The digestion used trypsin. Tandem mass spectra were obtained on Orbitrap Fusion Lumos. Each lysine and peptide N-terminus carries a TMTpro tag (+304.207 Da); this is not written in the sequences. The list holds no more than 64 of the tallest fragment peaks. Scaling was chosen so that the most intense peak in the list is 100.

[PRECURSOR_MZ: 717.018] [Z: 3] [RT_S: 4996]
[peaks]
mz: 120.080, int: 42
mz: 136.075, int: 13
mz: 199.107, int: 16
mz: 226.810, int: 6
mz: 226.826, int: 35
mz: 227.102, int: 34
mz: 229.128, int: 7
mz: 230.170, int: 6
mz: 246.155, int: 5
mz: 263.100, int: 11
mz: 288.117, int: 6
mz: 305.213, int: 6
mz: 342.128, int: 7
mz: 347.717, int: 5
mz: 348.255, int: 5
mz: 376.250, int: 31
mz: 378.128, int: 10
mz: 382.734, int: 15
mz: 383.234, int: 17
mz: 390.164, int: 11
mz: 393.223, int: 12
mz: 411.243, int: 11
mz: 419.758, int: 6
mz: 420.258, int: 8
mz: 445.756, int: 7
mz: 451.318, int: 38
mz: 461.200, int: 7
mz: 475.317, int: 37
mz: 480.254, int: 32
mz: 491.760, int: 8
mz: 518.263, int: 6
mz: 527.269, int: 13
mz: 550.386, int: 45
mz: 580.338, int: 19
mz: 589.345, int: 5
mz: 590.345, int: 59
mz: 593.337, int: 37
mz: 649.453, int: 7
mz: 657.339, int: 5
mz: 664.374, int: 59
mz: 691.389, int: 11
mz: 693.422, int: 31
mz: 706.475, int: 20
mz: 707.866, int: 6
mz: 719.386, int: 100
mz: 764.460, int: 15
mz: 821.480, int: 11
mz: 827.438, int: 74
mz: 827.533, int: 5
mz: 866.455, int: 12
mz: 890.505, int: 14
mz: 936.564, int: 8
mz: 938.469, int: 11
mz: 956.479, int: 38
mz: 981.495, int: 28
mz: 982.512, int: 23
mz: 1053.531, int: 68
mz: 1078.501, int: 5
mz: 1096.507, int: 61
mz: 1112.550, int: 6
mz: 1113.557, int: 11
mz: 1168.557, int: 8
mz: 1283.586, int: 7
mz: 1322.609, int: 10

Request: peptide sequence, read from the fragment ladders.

Precursor m/z 717.018 at 3+ works out to 2148.032 Da neutral mass.

Start at 19.018 (water plus a proton) and follow the y series from the C-terminus:
y2 246.155: +227.137 = a gap consistent with A + R, or L/I + N, or Q + V
y3 393.223: +147.068 = F
y4 480.254: +87.031 = S
y5 593.337: +113.083 = L/I
y6 664.374: +71.037 = A
y7 827.438: +163.064 = Y
y8 956.479: +129.041 = E
y9 1053.531: +97.052 = P
y10 1168.557: +115.026 = D
y11 1283.586: +115.029 = D
Beyond the last y ion, up to the whole peptide (MH+): 865.45 = residues not identified by this step

b-ion ladder, read starting at the N-terminus, from a single proton (1.007):
b1 376.250: +375.243 = A with the terminal +304.21
b2 475.317: +99.067 = V
b3 590.345: +115.028 = D
b4 719.386: +129.041 = E
b5 866.455: +147.069 = F
b7 1096.507: +230.052 = a mass that would fit D + D
b9 1322.609: +226.102 = a gap consistent with E + P

These singly charged ions give only part of the sequence: AVDEFDDPEYALSF[227.137]. L is written for L/I.

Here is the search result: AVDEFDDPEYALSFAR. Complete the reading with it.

227.137 Da is AR, whose residues add up to 227.138.
Peptide mass: 2148.034 Da (calculated).

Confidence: very high, 99%
Fragment matches:
120.080 F immonium
136.075 Y immonium
199.107 internal-PE-CO
227.102 internal-PE
229.128 y2-NH3
246.155 y2
263.100 internal-FD
305.213 whole tag
342.128 internal-DPE
348.255 a1
376.250 b1
378.128 internal-FDD
390.164 internal-PEY
393.223 y3
461.200 internal-PEYA
475.317 b2
480.254 y4
518.263 y9-H2O²⁺
527.269 y9²⁺
590.345 b3
593.337 y5
664.374 y6
691.389 a4
719.386 b4
827.438 y7
866.455 b5
938.469 y8-H2O
956.479 y8
1053.531 y9
1078.501 b7-H2O
1096.507 b7
1168.557 y10
1283.586 y11
1322.609 b9